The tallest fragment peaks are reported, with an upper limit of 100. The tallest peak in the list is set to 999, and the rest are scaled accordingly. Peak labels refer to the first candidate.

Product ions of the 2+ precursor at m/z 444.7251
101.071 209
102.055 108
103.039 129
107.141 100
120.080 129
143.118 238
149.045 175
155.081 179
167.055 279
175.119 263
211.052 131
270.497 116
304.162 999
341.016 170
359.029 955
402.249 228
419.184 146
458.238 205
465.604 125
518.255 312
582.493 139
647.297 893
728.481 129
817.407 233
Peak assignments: y2 at 304.162, y5 at 647.297, y4 at 518.255, y1 at 175.119, y7 at 817.407, a2 at 101.071, y3 at 419.184, Imm-E at 102.055
Proposed sequence: AGIEVDER
Confidence: 99%
Mods: none
Molecular formula: C36H61N11O15
Error: +0.9 ppm
Explained intensity: 48%
Bond coverage: 6 of 7
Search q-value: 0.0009
From protein: Dihydrolipoyl dehydrogenase (lpdA, A0A191W1L6)
Position in protein: 285-292
Taxon: Vibrio anguillarum

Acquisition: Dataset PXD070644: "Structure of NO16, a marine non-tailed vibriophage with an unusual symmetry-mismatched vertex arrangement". Species listed for the study: Vibrio anguillarum and Elsinorevirus NO16. Sample details: strain: NO16; material: purified virions; extract: S-Trap trypsin digestion; genome: MH730557. The protease here was trypsin. Recorded with HCD fragmentation (instrument: Orbitrap Exploris 240).